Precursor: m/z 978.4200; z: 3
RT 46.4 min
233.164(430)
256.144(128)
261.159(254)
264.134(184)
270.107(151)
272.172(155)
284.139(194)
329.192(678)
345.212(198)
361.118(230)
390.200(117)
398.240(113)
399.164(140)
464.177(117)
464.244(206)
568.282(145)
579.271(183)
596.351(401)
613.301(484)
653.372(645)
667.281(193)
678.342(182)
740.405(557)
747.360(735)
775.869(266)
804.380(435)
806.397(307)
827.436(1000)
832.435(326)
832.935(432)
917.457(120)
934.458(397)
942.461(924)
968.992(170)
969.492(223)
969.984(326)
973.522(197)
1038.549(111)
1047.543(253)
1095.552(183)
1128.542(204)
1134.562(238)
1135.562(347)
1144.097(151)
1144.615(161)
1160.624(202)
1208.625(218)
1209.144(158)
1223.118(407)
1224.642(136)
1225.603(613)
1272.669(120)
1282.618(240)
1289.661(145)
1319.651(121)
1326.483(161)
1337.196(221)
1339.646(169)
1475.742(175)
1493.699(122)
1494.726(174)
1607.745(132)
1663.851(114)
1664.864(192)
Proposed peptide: GGFSDYDDGPWEGGPGGGPWDSSGPGLGPR
Confidence: 99%
Alternative assignments: none in contention
Chemical formula: C129H173N35O45 | Calculated monoisotopic mass: 2932.2325 Da | Intensity explained: 50% | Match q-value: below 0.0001 | From protein: RRM domain-containing protein (NEZAVI_LOCUS13566, A0A9P0HPG4) | Protein positions: 289-318 | Organism: Nezara viridula | Residues whose order the peaks leave open: G1-D5, Y6-E12, P15-G16, P25-L27, P29-R30
Annotated peaks:
256.144: internal PW-CO
270.107: internal DGP
272.172: y2
284.139: internal PW
329.192: y3
399.164: internal PWD
464.177: b5
596.351: y6
613.301: y12++
653.372: y7
740.405: y8
747.360: y16++
775.869: y17++
804.380: y18++
827.436: y9
942.461: y10
1128.542: y11
1225.603: y12
1282.618: y13
1326.483: b12
1339.646: y14
1493.699: y16
1607.745: y18

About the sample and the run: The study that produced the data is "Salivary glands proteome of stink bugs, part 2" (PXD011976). Species: Nezara viridula. Sample conditions: material: salivary glands; sex and stage: mature female; extract: soluble protein extract, trypsin digest. The digest was prepared with trypsin. MS instrument: Q Exactive Plus.